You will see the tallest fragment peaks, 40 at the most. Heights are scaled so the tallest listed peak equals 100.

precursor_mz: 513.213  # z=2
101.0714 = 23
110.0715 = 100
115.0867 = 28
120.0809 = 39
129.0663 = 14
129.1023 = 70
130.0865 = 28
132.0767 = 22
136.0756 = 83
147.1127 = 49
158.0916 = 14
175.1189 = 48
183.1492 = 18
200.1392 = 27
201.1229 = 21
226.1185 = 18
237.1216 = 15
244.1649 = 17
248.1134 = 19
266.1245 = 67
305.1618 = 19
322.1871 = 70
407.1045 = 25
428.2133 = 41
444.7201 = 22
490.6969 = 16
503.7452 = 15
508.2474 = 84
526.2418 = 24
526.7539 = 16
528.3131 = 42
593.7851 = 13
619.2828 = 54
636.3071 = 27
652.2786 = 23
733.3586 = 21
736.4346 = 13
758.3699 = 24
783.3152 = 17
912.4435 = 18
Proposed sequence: NQMC[+57.0215]DMVK
Confidence: fairly confident, 90%
Monoisotopic mass: 1024.4140 Da
Share of listed intensity explained: 16%
Protein: cellulase (DPMN_047839, A0A9D4D9L0)
Location: 26-33
Interpreted peaks: 147.11: y1 | 652.28: y5 | 783.32: y6 | 129.10: y1-H2O | 130.09: y1-NH3 | 101.07: Q immonium
Looks chimeric with: GAHIKEHDYYTPQGEFR (4+), giving 129.07: b2 | 175.12: y1 | 266.12: b3 | 322.19: y2 | 508.25: y4 | 636.31: y5 | 733.36: y6

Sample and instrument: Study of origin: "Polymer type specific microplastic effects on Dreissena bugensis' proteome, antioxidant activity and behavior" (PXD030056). This one is from Dreissena rostriformis bugensis. Conditions of this sample: material: digestive gland. enzyme=trypsin. Acquired on Q Exactive HF-X.